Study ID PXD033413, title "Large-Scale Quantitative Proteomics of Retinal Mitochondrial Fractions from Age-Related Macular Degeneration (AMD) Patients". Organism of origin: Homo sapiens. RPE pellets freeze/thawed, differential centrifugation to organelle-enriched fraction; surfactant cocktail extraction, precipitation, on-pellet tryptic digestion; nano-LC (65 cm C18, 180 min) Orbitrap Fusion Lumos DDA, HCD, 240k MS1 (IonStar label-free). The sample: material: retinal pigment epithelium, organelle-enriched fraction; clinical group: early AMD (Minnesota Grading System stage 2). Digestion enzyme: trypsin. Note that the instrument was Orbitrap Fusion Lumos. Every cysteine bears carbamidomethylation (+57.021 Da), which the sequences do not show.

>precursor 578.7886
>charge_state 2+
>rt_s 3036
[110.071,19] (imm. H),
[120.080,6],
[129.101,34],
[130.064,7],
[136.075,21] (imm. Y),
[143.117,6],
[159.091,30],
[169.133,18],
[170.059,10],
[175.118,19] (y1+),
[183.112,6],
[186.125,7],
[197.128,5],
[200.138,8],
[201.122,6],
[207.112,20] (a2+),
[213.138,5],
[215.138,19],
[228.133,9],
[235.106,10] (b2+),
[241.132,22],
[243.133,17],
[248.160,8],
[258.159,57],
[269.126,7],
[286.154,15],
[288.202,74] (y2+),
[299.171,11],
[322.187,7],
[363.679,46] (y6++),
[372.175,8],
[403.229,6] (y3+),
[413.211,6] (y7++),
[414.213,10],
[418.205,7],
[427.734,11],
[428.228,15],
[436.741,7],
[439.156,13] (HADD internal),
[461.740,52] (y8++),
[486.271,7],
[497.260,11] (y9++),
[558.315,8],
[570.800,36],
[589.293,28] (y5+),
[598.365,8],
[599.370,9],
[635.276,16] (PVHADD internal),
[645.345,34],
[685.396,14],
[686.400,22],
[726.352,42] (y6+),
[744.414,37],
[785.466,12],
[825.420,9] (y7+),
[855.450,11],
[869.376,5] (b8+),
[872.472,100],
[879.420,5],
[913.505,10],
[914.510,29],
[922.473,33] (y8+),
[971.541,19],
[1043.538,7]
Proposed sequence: YAPVHADDLR (prob. 99%)
Theoretical neutral mass: 1155.5673 Da
Precursor mass error: -4.0 ppm
Bonds covered: 8 of 9
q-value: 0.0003
Protein's organism: Homo sapiens
Order not fixed by the main ion series: A6-D7